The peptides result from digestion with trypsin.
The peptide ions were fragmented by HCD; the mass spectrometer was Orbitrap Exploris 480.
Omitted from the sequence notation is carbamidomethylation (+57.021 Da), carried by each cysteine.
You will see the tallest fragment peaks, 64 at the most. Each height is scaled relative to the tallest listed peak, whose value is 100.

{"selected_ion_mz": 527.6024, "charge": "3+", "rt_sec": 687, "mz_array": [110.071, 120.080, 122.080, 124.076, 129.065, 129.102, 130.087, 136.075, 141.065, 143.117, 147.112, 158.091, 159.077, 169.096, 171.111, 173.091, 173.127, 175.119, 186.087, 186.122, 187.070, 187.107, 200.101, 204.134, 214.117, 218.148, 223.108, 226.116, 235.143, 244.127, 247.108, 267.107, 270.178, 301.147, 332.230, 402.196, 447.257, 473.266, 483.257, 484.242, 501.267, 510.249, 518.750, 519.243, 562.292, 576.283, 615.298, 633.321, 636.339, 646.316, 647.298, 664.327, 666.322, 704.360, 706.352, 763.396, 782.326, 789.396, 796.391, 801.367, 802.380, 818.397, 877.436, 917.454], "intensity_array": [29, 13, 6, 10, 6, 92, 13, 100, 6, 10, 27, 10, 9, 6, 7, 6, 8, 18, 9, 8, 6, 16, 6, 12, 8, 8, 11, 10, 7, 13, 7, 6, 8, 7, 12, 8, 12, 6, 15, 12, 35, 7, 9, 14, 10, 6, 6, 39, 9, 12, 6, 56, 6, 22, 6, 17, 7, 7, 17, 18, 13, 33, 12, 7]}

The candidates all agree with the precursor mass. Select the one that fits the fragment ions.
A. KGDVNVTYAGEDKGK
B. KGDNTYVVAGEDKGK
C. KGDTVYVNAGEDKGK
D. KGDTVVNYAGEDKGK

KGDTVYVNAGEDKGK, labeled C. The matched b and y ions number 9 for A, 9 for B, 15 for C and 11 for D.

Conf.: near certain
Identified fragments: 147.112: y1, 204.134: y2, 332.230: y3, 447.257: y4, 633.321: y6, 704.360: y7, 818.397: y8, 917.454: y9, 186.122: b2, 301.147: b3, 402.196: b4, 501.267: b5, 664.327: b6, 763.396: b7, 877.436: b8, 129.102: y1-H2O, 130.087: y1-NH3, 187.107: y2-NH3, 615.298: y6-H2O, 801.367: y8-NH3, 169.096: b2-NH3, 483.257: b5-H2O, 484.242: b5-NH3, 646.316: b6-H2O, 647.298: b6-NH3, 129.065: internal-AG, 158.091: internal-NA-CO, 159.077: internal-GE-CO, 186.087: internal-NA, 187.070: internal-GE, 214.117: internal-VN, 244.127: internal-DK, 136.075: imm. Y